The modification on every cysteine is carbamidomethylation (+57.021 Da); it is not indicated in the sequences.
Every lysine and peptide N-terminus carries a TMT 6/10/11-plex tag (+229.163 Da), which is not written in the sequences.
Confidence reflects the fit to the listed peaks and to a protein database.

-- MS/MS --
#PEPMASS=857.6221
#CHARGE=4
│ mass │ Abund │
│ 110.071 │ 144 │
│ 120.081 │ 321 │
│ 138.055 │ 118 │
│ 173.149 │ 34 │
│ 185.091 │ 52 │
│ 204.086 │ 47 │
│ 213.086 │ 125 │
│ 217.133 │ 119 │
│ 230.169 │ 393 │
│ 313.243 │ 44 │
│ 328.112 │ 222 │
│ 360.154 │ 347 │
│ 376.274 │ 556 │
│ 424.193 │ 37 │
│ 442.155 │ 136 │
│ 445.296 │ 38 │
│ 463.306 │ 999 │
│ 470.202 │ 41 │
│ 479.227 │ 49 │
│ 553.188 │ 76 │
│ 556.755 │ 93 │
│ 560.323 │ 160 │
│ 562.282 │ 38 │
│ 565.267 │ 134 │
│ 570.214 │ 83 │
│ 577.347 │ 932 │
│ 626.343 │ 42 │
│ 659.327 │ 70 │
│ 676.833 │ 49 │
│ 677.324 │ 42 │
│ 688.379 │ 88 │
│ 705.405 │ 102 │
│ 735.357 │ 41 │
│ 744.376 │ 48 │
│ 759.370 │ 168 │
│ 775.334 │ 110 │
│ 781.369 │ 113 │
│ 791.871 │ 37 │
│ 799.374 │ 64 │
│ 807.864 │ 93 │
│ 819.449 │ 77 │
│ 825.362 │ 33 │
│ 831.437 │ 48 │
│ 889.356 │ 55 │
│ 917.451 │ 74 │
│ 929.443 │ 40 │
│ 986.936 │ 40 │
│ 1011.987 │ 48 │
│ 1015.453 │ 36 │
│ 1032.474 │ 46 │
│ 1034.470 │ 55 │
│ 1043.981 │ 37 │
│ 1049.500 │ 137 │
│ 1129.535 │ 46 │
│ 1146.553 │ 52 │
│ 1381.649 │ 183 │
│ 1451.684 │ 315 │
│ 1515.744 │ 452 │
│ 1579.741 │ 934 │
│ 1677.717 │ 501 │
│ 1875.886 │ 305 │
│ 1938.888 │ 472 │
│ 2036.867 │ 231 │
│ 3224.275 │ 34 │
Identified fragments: 110.071 Imm-H, 120.081 Imm-F, 185.091 internal PD-CO, 213.086 internal PD, 230.169 intact tag, 328.112 internal PDD, 360.154 internal PFD, 376.274 y1, 442.155 internal PDDN, 445.296 y2-H2O, 463.306 y2, 560.323 y3-NH3, 562.282 b3, 565.267 y8-NH3++, 570.214 internal PDDNQ, 577.347 y3, 626.343 b5-CH4SO, 688.379 y4-NH3, 705.405 y4, 775.334 b13-H3PO4++, 819.449 y5, 917.451 y6-NH3, 1032.474 y7-NH3, 1049.500 y7, 1129.535 y8-NH3, 1146.553 y8, 1677.717 b14-H3PO4, 2036.867 b17-H3PO4
Possible sequences: {"M(ox)GQAGS(ph)TISNS(ph)HAQPFDFPDDNQNSK": "30%", "M(ox)GQAGS(ph)TIS(ph)NSHAQPFDFPDDNQNSK": "30%", "M(ox)GQAGS(ph)T(ph)ISNSHAQPFDFPDDNQNSK": "10%", "M(ox)GQAGST(ph)ISNS(ph)HAQPFDFPDDNQNSK": "5%", "other": "25%"}

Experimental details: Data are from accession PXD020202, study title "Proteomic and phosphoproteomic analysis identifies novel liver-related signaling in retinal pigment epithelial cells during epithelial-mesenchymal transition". organism=Homo sapiens. Experimental condition: strain: hiPSC-derived retinal pigment epithelium (from IMR-90 fibroblast iPSCs); material: cells. Proteins were digested with trypsin. Which instrument? Q Exactive. Fragment m/z values are singly charged equivalents where a charge could be assigned, and as recorded otherwise.